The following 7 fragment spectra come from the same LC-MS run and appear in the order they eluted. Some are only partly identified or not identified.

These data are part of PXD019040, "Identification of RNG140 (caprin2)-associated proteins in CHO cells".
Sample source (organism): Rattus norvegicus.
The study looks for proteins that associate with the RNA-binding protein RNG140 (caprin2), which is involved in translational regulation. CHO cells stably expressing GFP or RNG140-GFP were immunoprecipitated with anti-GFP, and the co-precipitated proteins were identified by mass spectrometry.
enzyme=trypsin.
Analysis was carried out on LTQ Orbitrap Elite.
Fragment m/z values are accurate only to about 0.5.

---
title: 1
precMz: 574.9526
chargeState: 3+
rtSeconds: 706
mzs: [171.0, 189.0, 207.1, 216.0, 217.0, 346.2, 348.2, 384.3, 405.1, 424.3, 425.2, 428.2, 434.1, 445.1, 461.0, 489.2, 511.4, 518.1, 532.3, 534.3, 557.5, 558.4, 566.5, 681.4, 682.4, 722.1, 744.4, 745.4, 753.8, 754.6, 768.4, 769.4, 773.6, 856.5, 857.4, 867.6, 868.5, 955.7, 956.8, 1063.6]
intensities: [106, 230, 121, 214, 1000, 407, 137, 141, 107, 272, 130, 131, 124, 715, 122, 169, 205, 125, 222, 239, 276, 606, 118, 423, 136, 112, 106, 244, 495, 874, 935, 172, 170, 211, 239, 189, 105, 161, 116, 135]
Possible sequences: {"SQ(deam)EVSKPVVSFEQ(deam)EK": "high, 95%"}
Modified residues: deamidation on Q2 and deamidation on Q13
Formula: C75H119N17O29
Calculated mass: 1721.8360 Da
Precursor error: +0.0 ppm
Peak assignments: b(2)+ (217.0), b(3)+ (346.2), b(4)-NH3+ (428.2), b(4)+ (445.1), b(5)+ or y(9)++ (532.3), y(4)+ (534.3), y(5)+ (681.4), y(5)+ 13C (682.4), y(13)++ (753.8), y(6)+ (768.4), y(6)+ 13C (769.4), b(8)+ (856.5), y(7)+ (867.6), y(7)+ 13C (868.5), b(9)+ (955.7), b(9)+ 13C (956.8), y(9)+ (1063.6)

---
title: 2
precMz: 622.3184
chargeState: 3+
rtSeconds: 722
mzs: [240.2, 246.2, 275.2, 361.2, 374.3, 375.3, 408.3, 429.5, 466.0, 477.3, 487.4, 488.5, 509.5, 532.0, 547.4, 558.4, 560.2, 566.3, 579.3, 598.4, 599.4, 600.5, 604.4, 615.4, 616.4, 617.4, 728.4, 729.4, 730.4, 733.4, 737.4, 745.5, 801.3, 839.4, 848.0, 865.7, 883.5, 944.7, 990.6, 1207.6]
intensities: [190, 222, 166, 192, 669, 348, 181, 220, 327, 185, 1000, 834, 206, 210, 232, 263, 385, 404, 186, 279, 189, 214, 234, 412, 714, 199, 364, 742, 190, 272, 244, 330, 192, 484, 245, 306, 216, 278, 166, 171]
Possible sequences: {"GLPSASSGTYSQLQLQ(deam)AR": "low, 40%", "GLPSASSGTYSQLQ(deam)LQAR": "low, 40%", "GLPSASSGTYSQ(deam)LQLQAR": "very low, 15%"}
Positional isomers that this scan does not fully resolve.
Peak assignments (top candidate): a(3)+ (240.2), y(2)+ (246.2), b(5)-H2O+ (408.3), y(7)++ (429.5), b(12)-H2O++ (560.2), y(5)-H2O+ (598.4), b(7)+ (600.5), y(5)+ (616.4), y(5)+ 13C (617.4), y(6)+ (729.4), y(6)+ 13C (730.4), y(16)++ (848.0), y(8)+ (944.7), b(11)-H2O+ (990.6)

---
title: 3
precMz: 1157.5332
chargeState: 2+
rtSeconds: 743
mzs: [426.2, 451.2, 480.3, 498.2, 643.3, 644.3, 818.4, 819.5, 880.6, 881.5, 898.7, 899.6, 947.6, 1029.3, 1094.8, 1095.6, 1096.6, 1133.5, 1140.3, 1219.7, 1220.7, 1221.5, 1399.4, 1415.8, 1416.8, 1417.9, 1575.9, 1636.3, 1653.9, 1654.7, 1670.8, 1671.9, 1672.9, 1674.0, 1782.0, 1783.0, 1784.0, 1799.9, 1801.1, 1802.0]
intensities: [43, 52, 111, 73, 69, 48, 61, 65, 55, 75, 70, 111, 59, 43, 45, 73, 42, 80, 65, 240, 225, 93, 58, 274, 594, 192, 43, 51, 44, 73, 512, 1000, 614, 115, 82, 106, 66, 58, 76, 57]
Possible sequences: {"EQASVQPGTPVSWENNAENQ(deam)K": "very low, 25%", "EQASVQPGTPVSWEN(deam)NAENQK": "very low, 20%", "EQASVQPGTPVSWENN(deam)AENQK": "very low, 20%", "EQASVQPGTPVSWENNAEN(deam)QK": "very low, 20%"}
Positional isomers that this scan does not fully resolve.
Peak assignments (top candidate): b(5)-NH3+ (498.2), b(6)+ (643.3), y(7)+ (818.4), b(9)-H2O+ (880.6), b(9)-NH3+ (881.5), b(9)+ (898.7), y(8)+ (947.6), y(19)++ (1029.3), b(11)+ (1094.8), y(9)+ (1133.5), y(12)+ (1416.8), y(12)+ 13C (1417.9), y(15)-H2O+ (1653.9), y(15)-NH3+ (1654.7), y(15)+ (1671.9), y(15)+ 13C (1672.9), y(16)-H2O+ (1782.0), y(16)-NH3+ (1783.0), y(16)-NH3+ 13C (1784.0), y(16)+ (1799.9)

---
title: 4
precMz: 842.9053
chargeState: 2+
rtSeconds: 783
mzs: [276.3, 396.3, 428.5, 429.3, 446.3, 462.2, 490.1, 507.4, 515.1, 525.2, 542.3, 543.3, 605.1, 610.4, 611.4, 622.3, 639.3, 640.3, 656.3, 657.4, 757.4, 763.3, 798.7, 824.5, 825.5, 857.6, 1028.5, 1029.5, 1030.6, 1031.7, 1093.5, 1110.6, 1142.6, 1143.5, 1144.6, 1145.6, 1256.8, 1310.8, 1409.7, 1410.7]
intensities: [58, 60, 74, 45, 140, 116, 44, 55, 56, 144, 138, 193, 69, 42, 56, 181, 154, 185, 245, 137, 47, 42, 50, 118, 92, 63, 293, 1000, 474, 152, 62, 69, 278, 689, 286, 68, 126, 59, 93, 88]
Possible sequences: {"NGEQLNPDQ(deam)LEAVEK": "low, 55%", "NGEQLN(deam)PDQLEAVEK": "very low, 35%"}
Positional isomers that this scan does not fully resolve.
Peak assignments (top candidate): y(2)+ (276.3), y(4)+ (446.3), b(5)-NH3+ (525.2), b(5)+ (542.3), b(6)-NH3+ (639.3), b(6)+ (656.3), b(6)+ 13C (657.4), y(13)++ (757.4), y(9)+ (1029.5), y(9)+ 13C (1030.6), b(10)-NH3+ (1093.5), b(10)+ (1110.6), y(10)+ (1143.5), y(10)+ 13C (1144.6), y(11)+ (1256.8), b(12)+ (1310.8), b(13)+ (1409.7), b(13)+ 13C (1410.7)

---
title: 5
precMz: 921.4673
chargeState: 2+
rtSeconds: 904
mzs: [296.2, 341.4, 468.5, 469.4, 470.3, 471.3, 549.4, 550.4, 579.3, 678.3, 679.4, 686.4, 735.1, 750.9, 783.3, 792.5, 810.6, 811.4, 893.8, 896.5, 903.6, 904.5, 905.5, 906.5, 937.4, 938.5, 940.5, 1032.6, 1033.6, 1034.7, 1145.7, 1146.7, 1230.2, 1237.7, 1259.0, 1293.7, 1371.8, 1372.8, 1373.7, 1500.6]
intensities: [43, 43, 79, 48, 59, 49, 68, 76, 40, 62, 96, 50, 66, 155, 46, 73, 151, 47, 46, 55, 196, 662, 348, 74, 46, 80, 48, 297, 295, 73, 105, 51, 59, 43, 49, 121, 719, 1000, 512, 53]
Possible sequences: {"ELVQ(deam)PEIQPQ(deam)EFLNR": "high, 95%"}
Modified residues: deamidation on Q4 and deamidation on Q10
Formula: C82H128N20O28
Calculated mass: 1840.9207 Da
Precursor error: -0.4 ppm
Peak assignments: y(4)+ (549.4), b(5)-H2O+ (550.4), y(5)+ (678.3), b(6)-H2O+ (679.4), y(11)++ (686.4), y(12)++ (750.9), b(7)-H2O+ (792.5), b(7)+ (810.6), y(7)+ (904.5), y(7)+ 13C (905.5), b(8)+ (938.5), y(8)+ (1032.6), y(9)+ (1145.7), b(11)+ (1293.7), y(11)+ (1371.8), y(12)+ (1500.6)

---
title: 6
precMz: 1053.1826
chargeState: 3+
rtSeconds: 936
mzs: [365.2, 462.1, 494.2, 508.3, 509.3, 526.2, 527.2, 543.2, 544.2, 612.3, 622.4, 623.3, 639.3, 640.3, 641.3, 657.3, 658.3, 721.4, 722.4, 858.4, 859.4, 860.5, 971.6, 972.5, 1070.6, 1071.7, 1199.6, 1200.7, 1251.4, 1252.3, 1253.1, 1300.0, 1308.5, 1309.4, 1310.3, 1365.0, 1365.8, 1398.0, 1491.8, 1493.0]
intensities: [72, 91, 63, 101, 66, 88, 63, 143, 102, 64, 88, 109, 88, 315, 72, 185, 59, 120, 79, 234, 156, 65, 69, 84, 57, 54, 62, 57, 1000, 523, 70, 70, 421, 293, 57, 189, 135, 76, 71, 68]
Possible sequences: {"N(deam)GEQLNPDQLEAVEKYEEVLHNLEFAK": "moderate, 75%", "NGEQ(deam)LNPDQLEAVEKYEEVLHNLEFAK": "very low, 15%"}
Positional isomers that this scan does not fully resolve.
Peak assignments (top candidate): y(3)+ (365.2), y(4)+ (494.2), b(5)-NH3+ (526.2), b(5)+ (543.2), b(6)-H2O+ (639.3), b(6)-NH3+ or y(16)+++ (640.3), b(6)+ (657.3), b(6)+ 13C (658.3), y(6)+ (721.4), y(7)+ (858.4), y(7)+ 13C (859.4), y(8)+ (971.6), y(9)+ (1070.6), y(10)+ (1199.6), y(10)+ 13C (1200.7), y(21)++ (1251.4), y(22)++ (1308.5), y(23)++ (1365.0), y(12)+ (1491.8)

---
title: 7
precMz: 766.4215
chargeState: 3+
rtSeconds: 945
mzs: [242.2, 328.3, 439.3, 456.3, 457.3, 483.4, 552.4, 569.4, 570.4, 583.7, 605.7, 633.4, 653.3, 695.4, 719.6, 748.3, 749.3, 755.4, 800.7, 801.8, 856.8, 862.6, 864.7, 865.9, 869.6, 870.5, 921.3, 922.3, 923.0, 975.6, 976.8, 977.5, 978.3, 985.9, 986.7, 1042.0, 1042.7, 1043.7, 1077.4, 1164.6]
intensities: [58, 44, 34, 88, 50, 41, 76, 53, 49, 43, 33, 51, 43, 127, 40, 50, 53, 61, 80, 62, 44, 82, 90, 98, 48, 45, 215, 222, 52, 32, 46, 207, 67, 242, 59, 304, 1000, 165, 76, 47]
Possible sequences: {"TILQIQYVLQNLTQEHVQ(deam)K": "very low, 20%", "TILQIQYVLQNLTQ(deam)EHVQK": "very low, 20%", "TILQIQYVLQ(deam)NLTQEHVQK": "very low, 15%", "TILQ(deam)IQYVLQNLTQEHVQK": "very low, 10%"}
Positional isomers that this scan does not fully resolve.
Peak assignments (top candidate): b(3)+ (328.3), b(4)-NH3+ (439.3), b(4)+ (456.3), b(5)-NH3+ (552.4), b(5)+ (569.4), y(17)+++ (695.4), y(12)++ (719.6), y(14)++ (864.7), y(15)++ (921.3), y(16)++ (985.9), y(17)++ (1042.0)